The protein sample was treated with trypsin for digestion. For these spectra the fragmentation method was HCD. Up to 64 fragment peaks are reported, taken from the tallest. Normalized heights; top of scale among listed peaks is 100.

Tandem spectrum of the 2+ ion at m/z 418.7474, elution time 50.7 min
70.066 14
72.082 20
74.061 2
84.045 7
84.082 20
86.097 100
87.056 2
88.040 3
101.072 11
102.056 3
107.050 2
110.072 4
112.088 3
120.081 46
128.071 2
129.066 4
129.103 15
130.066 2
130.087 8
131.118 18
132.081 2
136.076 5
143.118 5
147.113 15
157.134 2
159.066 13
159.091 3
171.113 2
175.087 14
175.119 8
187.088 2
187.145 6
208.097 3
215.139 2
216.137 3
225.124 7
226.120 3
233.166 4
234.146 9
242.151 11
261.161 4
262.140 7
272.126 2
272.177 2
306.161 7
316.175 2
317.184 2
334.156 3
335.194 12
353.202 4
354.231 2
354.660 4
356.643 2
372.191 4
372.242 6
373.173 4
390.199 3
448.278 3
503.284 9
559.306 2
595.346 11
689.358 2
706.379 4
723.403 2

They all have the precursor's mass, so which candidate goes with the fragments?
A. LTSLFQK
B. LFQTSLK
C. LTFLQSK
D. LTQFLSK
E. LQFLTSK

Candidate E, LQFLTSK.

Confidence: very high, 99%
Fragment annotation:
  74.061 T immonium
  84.045 Q-17 immonium
  84.082 K-17 immonium
  86.097 L/I immonium
  101.072 Q immonium
  120.081 F immonium
  129.103 y1-18
  130.087 y1-17
  147.113 y1
  187.145 internal LT-28
  215.139 internal LT
  216.137 y2-18
  225.124 b2-17
  233.166 internal FL-28
  234.146 y2
  242.151 b2
  261.161 internal FL
  317.184 y3-18
  335.194 y3
  353.202 y6-18(2+)
  372.191 b3-17
  448.278 y4
  595.346 y5
  706.379 y6-17
  723.403 y6